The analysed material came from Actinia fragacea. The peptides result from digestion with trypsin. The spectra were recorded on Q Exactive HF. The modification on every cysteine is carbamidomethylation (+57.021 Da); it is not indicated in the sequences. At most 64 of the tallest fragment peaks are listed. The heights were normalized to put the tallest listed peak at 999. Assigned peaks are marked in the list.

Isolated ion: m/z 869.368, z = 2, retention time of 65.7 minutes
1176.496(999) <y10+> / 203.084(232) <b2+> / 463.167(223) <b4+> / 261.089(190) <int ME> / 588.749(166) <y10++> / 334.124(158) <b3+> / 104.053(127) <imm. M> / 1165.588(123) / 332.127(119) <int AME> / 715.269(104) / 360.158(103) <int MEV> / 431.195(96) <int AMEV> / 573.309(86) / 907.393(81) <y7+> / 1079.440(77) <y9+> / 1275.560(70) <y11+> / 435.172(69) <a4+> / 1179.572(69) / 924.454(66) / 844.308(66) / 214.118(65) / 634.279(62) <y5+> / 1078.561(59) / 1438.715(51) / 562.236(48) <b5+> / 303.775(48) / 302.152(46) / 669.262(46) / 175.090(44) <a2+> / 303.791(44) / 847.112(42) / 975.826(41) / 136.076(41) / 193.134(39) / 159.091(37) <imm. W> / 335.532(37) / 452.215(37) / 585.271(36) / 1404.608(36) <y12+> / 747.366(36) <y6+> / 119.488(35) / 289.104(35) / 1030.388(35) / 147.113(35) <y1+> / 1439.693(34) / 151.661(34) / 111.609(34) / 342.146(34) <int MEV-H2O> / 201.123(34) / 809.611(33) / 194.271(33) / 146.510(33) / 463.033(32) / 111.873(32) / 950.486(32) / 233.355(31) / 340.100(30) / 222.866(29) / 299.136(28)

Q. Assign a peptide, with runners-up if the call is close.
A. {"MAMEVPGDCLGDEWK": 0.99}

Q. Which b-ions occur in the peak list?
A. b2, b3, b4 and b5.